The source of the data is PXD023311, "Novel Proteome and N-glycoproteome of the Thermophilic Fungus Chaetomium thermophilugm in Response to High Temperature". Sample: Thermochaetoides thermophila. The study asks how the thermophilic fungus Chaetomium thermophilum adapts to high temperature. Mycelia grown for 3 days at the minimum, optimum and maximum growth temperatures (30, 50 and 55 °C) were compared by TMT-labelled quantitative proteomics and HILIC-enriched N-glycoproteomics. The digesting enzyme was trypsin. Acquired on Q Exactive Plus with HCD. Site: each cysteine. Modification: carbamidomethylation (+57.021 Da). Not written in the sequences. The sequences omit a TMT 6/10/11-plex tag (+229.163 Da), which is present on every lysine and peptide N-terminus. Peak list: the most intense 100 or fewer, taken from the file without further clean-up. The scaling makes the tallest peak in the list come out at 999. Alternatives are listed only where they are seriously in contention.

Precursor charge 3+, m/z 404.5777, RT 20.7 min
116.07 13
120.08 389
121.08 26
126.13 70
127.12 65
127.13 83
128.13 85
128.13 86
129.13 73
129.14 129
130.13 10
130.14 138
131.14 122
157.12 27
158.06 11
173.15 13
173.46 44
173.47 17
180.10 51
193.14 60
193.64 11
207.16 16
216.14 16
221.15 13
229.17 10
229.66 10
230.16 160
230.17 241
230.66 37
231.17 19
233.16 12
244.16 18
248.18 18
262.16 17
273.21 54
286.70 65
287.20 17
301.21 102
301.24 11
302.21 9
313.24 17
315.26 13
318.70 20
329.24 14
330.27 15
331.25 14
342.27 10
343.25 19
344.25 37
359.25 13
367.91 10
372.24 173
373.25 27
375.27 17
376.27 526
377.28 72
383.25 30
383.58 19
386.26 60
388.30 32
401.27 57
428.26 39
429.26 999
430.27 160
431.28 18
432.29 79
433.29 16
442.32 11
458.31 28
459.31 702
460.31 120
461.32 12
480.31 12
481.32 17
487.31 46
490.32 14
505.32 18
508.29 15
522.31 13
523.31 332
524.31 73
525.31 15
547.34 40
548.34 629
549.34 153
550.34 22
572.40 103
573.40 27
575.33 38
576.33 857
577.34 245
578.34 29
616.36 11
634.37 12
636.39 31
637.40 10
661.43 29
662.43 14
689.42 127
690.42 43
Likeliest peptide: AAGFLM[Oxidation]K (very strong)
Chemical formula: C50[13C]8H96N10[15N]2O13S
Theoretical neutral mass: 1210.7150 Da
Intensity explained: 88%
Backbone bonds with an ion: 6 of 6
Residues the ladder does not order: none
Fragment matches: 376.27 y1; 523.31 y2; 262.16 y2++; 636.39 y3; 318.70 y3++; 301.21 b1; 372.24 b2; 429.26 b3; 576.33 b4; 689.42 b5; 359.25 y1-NH3; 459.31 y2-CH4SO; 230.16 y2-CH4SO++; 572.40 y3-CH4SO; 286.70 y3-CH4SO++; 273.21 a1; 344.25 a2; 401.27 a3; 548.34 a4; 661.43 a5; 383.25 p-CH4SO+++; 120.08 imm(F); 230.17 tag ion; 126.13 reporter ion; 127.12 reporter ion; 127.13 reporter ion; 128.13 reporter ion; 128.13 reporter ion; 129.13 reporter ion; 129.14 reporter ion; 130.13 reporter ion; 130.14 reporter ion; 131.14 reporter ion; 121.08 imm(F) 13C; 230.66 y2-CH4SO++ 13C; 231.17 tag ion 13C; 287.20 y3-CH4SO++ 13C; 302.21 b1 13C; 373.25 b2 13C; 377.28 y1 13C; 383.58 p-CH4SO+++ 13C; 430.27 b3 13C; 460.31 y2-CH4SO 13C; 461.32 y2-CH4SO 13C2; 524.31 y2 13C; 549.34 a4 13C; 550.34 a4 13C2; 573.40 y3-CH4SO 13C; 577.34 b4 13C; 578.34 b4 13C2; 637.40 y3 13C; 662.43 a5 13C; 690.42 b5 13C